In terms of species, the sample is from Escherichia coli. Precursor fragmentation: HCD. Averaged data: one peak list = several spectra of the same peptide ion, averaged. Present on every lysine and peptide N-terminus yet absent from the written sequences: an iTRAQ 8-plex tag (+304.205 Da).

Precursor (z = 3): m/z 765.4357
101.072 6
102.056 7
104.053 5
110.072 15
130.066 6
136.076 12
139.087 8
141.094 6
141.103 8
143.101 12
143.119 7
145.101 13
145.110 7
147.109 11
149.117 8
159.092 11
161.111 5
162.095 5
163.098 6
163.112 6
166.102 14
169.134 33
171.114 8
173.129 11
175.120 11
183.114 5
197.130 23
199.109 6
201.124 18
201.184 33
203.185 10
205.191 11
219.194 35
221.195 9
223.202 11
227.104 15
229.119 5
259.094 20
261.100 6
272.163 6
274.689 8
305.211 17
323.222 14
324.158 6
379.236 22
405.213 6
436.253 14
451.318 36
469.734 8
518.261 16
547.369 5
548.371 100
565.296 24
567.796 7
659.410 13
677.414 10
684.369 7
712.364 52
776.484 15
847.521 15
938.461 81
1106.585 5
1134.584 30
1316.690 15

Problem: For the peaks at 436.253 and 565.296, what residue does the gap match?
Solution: The distance between the peaks is 129.043, which fits the residue mass of glutamate (E), 129.043.

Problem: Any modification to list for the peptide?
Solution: No modification to report.

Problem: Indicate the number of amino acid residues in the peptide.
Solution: Number of residues: 15.

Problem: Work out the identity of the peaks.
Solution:
451.318 y1
548.371 y2
274.689 y2++
677.414 y3
776.484 y4
847.521 y5
436.253 b1
565.296 b2
712.364 b3
938.461 b5
1134.584 b7
659.410 y3-H2O
1316.690 b9-H2O
684.369 a3
1106.585 a7
143.119 internal-AV-CO
169.134 internal-PV-CO
171.114 internal-AV
173.129 internal-IS-CO
183.114 internal-IS-H2O
197.130 internal-PV
199.109 internal-PE-CO
201.124 internal-IS
227.104 internal-PE
229.119 internal-VE
272.163 internal-SIA
324.158 internal-PEP
102.056 Imm-E
104.053 Imm-M
305.211 cleaved tag

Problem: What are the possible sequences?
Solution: MEFPEPVISIAVEPK, probability 0.99

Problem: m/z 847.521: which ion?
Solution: The identity of the m/z 847.521 peak is y5: the last 5 residues (AVEPK), charge 1+.

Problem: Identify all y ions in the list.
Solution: y1, y2, y3, y4 and y5.

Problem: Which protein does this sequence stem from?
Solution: Elongation factor G (fusA, P0A6M8), residues 409 to 423.

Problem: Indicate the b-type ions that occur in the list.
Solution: b1, b2, b3, b5 and b7.